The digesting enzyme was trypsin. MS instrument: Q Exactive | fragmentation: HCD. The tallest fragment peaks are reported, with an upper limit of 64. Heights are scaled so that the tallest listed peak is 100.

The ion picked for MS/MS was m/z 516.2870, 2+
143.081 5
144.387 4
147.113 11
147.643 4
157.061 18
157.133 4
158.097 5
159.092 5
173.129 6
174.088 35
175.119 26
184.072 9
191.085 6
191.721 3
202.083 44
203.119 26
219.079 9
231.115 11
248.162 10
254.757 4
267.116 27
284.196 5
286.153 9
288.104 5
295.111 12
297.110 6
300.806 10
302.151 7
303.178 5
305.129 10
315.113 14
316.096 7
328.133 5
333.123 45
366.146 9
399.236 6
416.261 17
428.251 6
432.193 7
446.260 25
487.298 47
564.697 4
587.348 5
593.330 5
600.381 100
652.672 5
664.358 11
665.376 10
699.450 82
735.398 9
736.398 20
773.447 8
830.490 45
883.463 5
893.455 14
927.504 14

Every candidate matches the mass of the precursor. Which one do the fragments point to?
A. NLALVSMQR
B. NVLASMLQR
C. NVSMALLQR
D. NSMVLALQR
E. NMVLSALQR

D, NSMVLALQR. A count of matched b and y ions gives 2 for A, 3 for B, 5 for C, 10 for D and 4 for E.

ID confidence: 0.99
Peak assignments:
174.09 a2
175.12 y1
184.07 b2-H2O
191.09 int SM-CO
202.08 b2
203.12 int MV-CO
219.08 int SM
231.12 int MV
284.20 int VLA
286.15 y2-NH3
303.18 y2
305.13 a3
315.11 b3-H2O
316.10 b3-NH3
333.12 b3
399.24 y3-NH3
416.26 y3
432.19 b4
487.30 y4
600.38 y5
699.45 y6
830.49 y7
Probably co-isolated: M(+15.99)FAAFPTTK [z=2] - y1 147.11, y2 248.16, b2 295.11, b3 366.15, y4 446.26, y5 593.33, y7 735.40